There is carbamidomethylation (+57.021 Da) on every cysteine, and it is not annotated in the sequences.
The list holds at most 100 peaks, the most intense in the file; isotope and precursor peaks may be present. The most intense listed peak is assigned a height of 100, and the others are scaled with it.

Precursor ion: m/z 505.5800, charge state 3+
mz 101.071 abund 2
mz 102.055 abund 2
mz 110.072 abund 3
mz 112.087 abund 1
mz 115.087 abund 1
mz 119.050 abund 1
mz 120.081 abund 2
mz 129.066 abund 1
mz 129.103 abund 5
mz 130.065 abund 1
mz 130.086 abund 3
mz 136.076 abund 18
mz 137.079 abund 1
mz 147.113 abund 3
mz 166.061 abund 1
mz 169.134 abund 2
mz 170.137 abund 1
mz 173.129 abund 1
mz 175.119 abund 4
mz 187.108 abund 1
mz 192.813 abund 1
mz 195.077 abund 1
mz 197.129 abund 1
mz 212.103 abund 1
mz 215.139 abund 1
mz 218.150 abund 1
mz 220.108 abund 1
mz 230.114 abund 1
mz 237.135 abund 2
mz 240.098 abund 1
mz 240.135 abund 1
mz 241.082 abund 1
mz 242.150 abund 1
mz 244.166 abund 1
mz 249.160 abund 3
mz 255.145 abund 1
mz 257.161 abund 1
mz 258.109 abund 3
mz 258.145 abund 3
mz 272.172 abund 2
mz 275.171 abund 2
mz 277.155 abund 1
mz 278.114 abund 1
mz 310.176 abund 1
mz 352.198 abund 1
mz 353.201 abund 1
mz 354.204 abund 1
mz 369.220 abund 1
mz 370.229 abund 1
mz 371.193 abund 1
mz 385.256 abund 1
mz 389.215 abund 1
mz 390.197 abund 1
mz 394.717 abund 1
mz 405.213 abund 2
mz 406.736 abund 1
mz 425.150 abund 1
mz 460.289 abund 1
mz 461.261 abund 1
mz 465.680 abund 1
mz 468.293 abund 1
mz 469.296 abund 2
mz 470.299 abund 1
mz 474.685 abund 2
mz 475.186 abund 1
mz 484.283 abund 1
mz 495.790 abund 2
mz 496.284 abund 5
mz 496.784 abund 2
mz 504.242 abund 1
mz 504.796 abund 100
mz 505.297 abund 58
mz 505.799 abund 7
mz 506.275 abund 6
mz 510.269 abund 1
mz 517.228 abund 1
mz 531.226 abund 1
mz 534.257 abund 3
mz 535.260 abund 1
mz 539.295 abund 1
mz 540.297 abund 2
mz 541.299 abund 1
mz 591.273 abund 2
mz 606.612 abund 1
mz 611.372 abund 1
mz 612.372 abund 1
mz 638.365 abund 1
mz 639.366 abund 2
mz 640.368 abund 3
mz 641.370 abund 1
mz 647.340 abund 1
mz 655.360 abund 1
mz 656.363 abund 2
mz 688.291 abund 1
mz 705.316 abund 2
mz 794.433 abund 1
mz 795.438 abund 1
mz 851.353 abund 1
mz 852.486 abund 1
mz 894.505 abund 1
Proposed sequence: YLQEIYNSN[Deamidated]NQK [0.55]; or YLQEIYNSNN[Deamidated]QK [0.35]
Source protein: Fibrinogen gamma chain (FGG, P02679); Measured neutral mass: 1513.718 Da
Ion assignments (top candidate): 136.08 (immonium Y), 129.10 (y1-H2O+), 147.11 (y1+), 534.26 (b4+), 249.16 (a2+), 258.15 (y2-NH3+), 130.09 (y1-NH3+), 101.07 (immonium Q), 705.32 (y6+), 591.27 (y5+), 275.17 (y2+), 405.21 (b3+), 102.06 (immonium E), 371.19 (internal-LQE), 688.29 (y6-NH3+), 277.16 (b2+), 257.16 (y2-H2O+), 137.08 (immonium Y iso1), 389.22 (y3+), 851.35 (y7-NH3+), 517.23 (b4-NH3+), 535.26 (b4+ iso1), 647.34 (b5+)

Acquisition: Organism: Homo sapiens. Recorded for this sample: material: blood plasma; clinical group: obesity; extract: undepleted plasma digest. For digestion, trypsin was used. Dissociation method: HCD.